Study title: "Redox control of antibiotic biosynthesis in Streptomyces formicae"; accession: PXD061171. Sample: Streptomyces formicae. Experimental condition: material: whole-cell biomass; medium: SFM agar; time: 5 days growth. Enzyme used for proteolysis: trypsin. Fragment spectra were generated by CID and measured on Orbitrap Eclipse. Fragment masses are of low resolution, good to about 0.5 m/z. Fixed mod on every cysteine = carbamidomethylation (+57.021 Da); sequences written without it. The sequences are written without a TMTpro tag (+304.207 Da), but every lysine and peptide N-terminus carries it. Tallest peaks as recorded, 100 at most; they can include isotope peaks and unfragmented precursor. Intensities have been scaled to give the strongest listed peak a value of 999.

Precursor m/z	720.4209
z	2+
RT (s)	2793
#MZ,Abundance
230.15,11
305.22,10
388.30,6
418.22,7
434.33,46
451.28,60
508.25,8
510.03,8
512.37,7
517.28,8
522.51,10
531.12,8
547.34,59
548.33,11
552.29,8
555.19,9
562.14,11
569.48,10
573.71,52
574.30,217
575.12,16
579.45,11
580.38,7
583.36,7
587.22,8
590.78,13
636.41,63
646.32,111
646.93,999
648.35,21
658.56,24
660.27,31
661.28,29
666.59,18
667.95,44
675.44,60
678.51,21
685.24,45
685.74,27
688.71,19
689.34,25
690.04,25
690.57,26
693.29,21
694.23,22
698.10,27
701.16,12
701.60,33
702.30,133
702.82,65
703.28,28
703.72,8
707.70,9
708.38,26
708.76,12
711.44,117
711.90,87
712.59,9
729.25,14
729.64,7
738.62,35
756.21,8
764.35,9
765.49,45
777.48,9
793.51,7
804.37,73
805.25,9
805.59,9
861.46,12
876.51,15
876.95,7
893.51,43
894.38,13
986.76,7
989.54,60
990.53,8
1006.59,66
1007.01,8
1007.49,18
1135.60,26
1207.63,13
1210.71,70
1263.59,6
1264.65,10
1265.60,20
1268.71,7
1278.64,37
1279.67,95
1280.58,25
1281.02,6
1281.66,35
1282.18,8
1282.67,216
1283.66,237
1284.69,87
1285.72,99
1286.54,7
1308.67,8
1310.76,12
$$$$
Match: ELQEGQK
Assignment confidence: near certain, 99%
Lower-ranked matches: none found
PTMs: only the fixed ones; Formula: C50[13C]14H108N12[15N]4O20; Calculated monoisotopic mass: 1438.8277 Da; Matched intensity: 14%; Bond coverage: 5 of 6; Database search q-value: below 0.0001; Observed mass: 1438.827 Da; Stretches of unproven order: G5-Q6
Labelled peaks: y_1 = 451.28, b_2 = 547.34, b_2 iso1 = 548.33, y_3 = 636.41, b_3 = 675.44, precursor-H2O²⁺ = 711.44, y_4 = 765.49, b_4 = 804.37, b_4 iso1 = 805.25, y_5 = 893.51, y_5 iso1 = 894.38, y_6 = 1006.59